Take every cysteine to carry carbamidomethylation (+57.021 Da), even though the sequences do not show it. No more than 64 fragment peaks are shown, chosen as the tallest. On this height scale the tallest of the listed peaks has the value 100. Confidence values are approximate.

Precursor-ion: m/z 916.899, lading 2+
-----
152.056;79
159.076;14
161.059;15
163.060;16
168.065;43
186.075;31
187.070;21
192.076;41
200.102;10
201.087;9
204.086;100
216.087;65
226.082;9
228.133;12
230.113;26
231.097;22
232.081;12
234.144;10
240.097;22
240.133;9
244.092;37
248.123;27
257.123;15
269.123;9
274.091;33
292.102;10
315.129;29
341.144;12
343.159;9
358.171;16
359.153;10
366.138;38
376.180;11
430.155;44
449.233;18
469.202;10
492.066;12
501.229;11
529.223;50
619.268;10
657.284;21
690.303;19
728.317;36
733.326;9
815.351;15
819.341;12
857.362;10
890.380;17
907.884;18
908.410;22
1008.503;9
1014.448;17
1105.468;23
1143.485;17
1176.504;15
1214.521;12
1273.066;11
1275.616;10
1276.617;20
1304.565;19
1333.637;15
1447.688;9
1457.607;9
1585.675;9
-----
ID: DAQDVQASQAEADQQQT (0.99)
Mods: none
Theoretical neutral mass: 1831.7820 Da
Matched intensity: 41%
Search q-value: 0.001
Peak annotations: y2 at 248.123, y3 at 376.180, y5 at 619.268, y6 at 690.303, y7 at 819.341, y8 at 890.380, y10 at 1105.468, y11 at 1176.504, y12 at 1304.565, b2 at 187.070, b3 at 315.129, b4 at 430.155, b5 at 529.223, b6 at 657.284, b7 at 728.317, b8 at 815.351, b10 at 1014.448, b11 at 1143.485, b12 at 1214.521, b14 at 1457.607, b15 at 1585.675, y2-H2O at 230.113, y2-NH3 at 231.097, y3-H2O at 358.171, y3-NH3 at 359.153, a2 at 159.076, a5 at 501.229, prec-H2O 2+ at 907.884, internal QDV at 343.159

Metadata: Proteins digested either in solution (ISD) or by protein aggregation capture (PAC); optional plasma pretreatments coded SMSC and RPR; LC-MS/MS proteomics. Enzyme used for proteolysis: trypsin. Fragmentation used: HCD.